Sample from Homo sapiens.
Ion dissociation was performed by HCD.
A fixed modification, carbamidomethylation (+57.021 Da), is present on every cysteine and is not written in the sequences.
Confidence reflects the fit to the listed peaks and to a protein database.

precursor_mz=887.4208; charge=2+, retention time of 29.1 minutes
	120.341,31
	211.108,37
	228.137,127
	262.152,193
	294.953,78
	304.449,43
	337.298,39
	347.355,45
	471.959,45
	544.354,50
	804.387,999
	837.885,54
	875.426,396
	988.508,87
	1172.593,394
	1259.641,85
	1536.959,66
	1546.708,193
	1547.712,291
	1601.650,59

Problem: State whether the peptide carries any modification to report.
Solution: Yes, the peptide carries deamidation on N3.

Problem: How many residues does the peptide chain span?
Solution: The peptide has 17 residues.

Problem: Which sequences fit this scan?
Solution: VQN(deam)GDSPSLAPQTTDSR
Confidence: very high, 99%

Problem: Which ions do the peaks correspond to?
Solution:
211.108  b2-NH3+
228.137  b2+
262.152  y2+
804.387  y7+
837.885  y16++
875.426  y8+
988.508  y9+
1172.593  y11+
1546.708  y15+
1547.712  y15+ isotope

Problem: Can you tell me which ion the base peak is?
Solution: Ion y7+ is the peak at m/z 804.387: the last 7 residues (PQTTDSR), charge 1+.

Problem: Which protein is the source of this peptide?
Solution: Probable G-protein coupled receptor 156 (GPR156, Q8NFN8), residues 637 to 653.